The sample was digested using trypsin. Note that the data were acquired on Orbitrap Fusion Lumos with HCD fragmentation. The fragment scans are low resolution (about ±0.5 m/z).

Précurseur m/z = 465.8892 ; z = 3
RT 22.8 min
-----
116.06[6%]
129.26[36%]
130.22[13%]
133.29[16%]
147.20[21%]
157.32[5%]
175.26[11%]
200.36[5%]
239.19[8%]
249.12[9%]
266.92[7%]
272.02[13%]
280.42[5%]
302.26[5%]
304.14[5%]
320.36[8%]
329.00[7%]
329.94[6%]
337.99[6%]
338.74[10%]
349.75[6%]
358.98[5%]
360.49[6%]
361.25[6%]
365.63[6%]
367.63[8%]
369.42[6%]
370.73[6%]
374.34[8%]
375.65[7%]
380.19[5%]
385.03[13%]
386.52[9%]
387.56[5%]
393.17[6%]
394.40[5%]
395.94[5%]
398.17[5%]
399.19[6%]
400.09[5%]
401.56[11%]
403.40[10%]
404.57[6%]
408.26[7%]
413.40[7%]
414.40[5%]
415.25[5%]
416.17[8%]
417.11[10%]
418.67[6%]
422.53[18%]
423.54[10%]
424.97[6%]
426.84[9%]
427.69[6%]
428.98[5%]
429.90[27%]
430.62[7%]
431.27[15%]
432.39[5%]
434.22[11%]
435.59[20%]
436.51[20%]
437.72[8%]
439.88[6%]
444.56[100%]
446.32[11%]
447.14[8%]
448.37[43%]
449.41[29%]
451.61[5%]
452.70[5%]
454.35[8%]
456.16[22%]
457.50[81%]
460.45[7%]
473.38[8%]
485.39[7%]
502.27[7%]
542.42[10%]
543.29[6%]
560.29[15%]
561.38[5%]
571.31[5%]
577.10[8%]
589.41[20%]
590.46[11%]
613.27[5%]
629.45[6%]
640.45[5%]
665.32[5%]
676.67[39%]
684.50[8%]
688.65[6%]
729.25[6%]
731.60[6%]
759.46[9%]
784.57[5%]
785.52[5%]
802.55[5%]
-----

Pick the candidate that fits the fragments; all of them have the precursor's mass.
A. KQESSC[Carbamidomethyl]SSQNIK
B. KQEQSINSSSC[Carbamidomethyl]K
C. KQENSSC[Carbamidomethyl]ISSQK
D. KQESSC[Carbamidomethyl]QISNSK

A (KQESSC[Carbamidomethyl]SSQNIK).

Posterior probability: 99%
Annotation: 147.20: y1 | 374.34: y3 | 502.27: y4 | 589.41: y5 | 676.67: y6 | 338.74: y6^2+ | 473.38: b4 | 560.29: b5 | 239.19: b2-H2O | 542.42: b5-H2O | 129.26: b2^2+ or y1-H2O | 561.38: b5 M+1